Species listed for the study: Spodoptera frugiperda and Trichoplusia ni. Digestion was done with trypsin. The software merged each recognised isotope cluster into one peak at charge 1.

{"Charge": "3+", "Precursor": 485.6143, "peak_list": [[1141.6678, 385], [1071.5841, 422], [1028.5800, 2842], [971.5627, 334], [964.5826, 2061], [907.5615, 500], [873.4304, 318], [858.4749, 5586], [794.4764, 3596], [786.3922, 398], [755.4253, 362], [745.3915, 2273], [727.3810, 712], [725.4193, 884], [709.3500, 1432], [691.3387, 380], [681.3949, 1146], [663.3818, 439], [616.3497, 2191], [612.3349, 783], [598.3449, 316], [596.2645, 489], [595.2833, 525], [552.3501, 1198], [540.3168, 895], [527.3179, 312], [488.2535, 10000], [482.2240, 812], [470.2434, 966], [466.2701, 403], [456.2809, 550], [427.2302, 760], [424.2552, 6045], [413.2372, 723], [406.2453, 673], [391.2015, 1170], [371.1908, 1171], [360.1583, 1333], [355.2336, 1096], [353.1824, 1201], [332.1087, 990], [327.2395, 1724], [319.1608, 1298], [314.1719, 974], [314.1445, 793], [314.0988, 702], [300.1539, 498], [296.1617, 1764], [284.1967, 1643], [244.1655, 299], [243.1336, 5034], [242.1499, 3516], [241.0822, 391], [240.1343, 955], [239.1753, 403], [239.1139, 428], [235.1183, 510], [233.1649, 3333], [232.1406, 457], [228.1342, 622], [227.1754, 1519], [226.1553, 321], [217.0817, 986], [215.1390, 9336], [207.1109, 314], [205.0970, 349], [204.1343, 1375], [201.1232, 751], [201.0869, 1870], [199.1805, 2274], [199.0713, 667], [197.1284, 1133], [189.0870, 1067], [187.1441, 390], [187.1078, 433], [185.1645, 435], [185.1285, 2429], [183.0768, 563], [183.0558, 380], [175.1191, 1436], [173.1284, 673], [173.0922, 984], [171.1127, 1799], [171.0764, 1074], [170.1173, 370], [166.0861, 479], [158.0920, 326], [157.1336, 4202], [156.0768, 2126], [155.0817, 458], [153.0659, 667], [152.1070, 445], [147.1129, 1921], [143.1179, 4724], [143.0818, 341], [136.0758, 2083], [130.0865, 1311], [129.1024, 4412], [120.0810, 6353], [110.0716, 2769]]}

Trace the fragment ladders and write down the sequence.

With m/z 485.6143 and charge 3+, the precursor has a neutral mass of 1453.821 Da.

y series from the C-terminal end, starting value H2O + H+ (19.018):
y1 147.1129: +128.0951 = K
y3 391.2015: +244.0886 = possibly D + E, or M(+15.99) + P (order not shown)
y4 488.2535: +97.0520 = P
y5 616.3497: +128.0962 = K
y6 745.3915: +129.0418 = E
y7 858.4749: +113.0834 = L/I
y8 971.5627: +113.0878 = L/I
y9 1028.5800: +57.0173 = G
y10 1141.6678: +113.0878 = L/I
What is left from the last y ion to MH+: 313.16 = residues left unassigned

From the N-terminus, the b series, with one proton (1.007) as its origin:
b2 243.1336: +242.1263 = possibly E + L/I, or K + N (order not shown)
b3 314.1719: +71.0383 = A

These steps get as far as [gap 242.1263]ALGLLEKP[gap 244.0886]K, leaving the gaps open. Any L could be I.

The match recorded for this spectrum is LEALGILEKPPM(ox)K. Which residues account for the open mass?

LE accounts for the 242.1263 gap (calc. 242.127).
PM(ox) accounts for the 244.0886 gap (calc. 244.088).
Total: 1453.821 Da calculated, 1453.821 Da from the precursor.

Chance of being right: 99%
Identified fragments: y1 = 147.1129, y3 = 391.2015, y4 = 488.2535, y5 = 616.3497, y6 = 745.3915, y7 = 858.4749, y8 = 971.5627, y9 = 1028.5800, y10 = 1141.6678, b2 = 243.1336, b3 = 314.1719, y1-H2O = 129.1024, y1-NH3 = 130.0865, y4-CH4SO = 424.2552, y4-H2O = 470.2434, y5-CH4SO = 552.3501, y6-CH4SO = 681.3949, y6-H2O = 727.3810, y7-CH4SO = 794.4764, y8-CH4SO = 907.5615, y9-CH4SO = 964.5826, y11-NH3(2+) = 598.3449, b3-H2O = 296.1617, b5-H2O = 466.2701, a2 = 215.1390, int ALG = 242.1499, int LGI = 284.1967, int ALGI = 355.2336, int EALG = 371.1908, int GILE = 413.2372